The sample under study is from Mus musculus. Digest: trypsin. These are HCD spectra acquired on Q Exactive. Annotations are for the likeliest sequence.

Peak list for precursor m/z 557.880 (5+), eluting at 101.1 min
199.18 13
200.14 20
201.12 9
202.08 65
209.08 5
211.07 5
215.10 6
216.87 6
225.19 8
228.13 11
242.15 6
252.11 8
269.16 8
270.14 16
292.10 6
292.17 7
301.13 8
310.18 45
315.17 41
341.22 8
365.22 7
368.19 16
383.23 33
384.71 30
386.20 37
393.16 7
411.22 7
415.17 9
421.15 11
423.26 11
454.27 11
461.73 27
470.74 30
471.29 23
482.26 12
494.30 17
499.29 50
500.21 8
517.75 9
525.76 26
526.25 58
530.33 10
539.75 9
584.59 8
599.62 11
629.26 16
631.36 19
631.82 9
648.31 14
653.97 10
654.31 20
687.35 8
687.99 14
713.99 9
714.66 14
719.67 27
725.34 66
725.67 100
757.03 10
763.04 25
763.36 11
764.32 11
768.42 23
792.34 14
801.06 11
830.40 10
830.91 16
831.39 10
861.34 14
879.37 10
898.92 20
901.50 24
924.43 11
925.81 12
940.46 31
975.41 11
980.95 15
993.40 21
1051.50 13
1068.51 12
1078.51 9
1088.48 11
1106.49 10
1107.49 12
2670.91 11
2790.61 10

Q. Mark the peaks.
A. 310.18 -> y2; 423.26 -> y3; 494.30 -> y4; 631.36 -> y5; 768.42 -> y6; 384.71 -> y6++; 940.46 -> y8; 470.74 -> y8++; 1068.51 -> y9; 830.40 -> y14++; 898.92 -> y15++; 599.62 -> y15+++; 653.97 -> y16+++; 725.34 -> y18+++; 763.04 -> y19+++; 386.20 -> b4; 499.29 -> b5; 1051.50 -> y9-NH3; 526.25 -> y9-NH3++; 1078.51 -> y18-H2O++; 368.19 -> b4-H2O; 482.26 -> b5-NH3; 471.29 -> a5; 315.17 -> internal LSN; 341.22 -> internal NLI; 654.31 -> y16+++ isotope; 725.67 -> y18+++ isotope

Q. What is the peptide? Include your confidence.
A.
1. ALSNLIDVYHNYSNIQGN[+0.9840]HHALYK (98%)

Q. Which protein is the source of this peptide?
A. Protein S100-A8 (S100a8, P27005), residues 8 to 31.

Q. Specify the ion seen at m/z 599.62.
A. The identity of the m/z 599.62 peak is y15+++: the last 15 residues (HNYSNIQGNHHALYK), charge 3+.